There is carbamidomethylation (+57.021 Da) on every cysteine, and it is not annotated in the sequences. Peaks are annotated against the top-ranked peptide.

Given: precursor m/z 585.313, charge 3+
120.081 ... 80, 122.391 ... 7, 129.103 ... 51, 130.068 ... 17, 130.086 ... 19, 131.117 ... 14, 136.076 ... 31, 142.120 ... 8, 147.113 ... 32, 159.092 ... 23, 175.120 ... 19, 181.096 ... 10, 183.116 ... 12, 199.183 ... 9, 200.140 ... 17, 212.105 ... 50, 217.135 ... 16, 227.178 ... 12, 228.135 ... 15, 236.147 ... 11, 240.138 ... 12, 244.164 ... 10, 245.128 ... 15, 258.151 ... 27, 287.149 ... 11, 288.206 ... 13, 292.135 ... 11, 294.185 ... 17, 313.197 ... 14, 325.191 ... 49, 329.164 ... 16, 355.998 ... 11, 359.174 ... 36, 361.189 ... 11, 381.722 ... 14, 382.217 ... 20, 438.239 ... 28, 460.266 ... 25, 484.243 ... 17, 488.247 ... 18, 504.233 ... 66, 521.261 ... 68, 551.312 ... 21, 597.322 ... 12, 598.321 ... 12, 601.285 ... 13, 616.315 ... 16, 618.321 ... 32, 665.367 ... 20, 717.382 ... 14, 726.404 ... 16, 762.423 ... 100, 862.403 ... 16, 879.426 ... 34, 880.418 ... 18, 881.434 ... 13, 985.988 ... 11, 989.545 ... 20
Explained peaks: y1 = 147.11; y3 = 438.24; y4 = 551.31; y5 = 665.37; y6 = 762.42; y6++ = 381.72; y8 = 989.55; b4 = 521.26; b5 = 618.32; b7 = 879.43; y1-H2O = 129.10; y1-NH3 = 130.09; y2-NH3 = 258.15; b4-NH3 = 504.23; b5-NH3 = 601.29; b7-NH3 = 862.40; b8-NH3++ = 488.25; int NL-CO = 200.14; int NP = 212.11; int PF-CO = 217.14; int NL = 228.14; int PF = 245.13; int NLP = 325.19; int NPF = 359.17; int PNLYQ = 616.32; imm. F = 120.08; imm. Y = 136.08
Candidates, best first:
  KFMNPFNLPNLYQK	almost certain
Modified residues: none | Cleavages seen: 9 of 13 | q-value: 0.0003 | From protein: Stress-induced-phosphoprotein 1 (Stip1, Q60864) | Residues: 123-136 | Organism: Mus musculus | Measured neutral mass: 1752.917 Da

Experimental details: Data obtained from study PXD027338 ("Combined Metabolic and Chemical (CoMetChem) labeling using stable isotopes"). The biological source of the sample is Mus musculus. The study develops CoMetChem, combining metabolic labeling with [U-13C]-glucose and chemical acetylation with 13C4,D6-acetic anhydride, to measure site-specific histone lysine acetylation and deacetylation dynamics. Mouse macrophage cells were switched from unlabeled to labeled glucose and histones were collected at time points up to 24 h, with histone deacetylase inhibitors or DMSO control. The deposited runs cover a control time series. Sample conditions: strain: RAW 264.7; material: histones from macrophage cell nuclei; extract: acid extraction, chemical acetylation with 13C4,D6-acetic anhydride, tryptic digest; method: nano-LC-MS/MS, Orbitrap, DDA with inclusion list. The proteins underwent trypsin digestion. Which fragmentation method? HCD.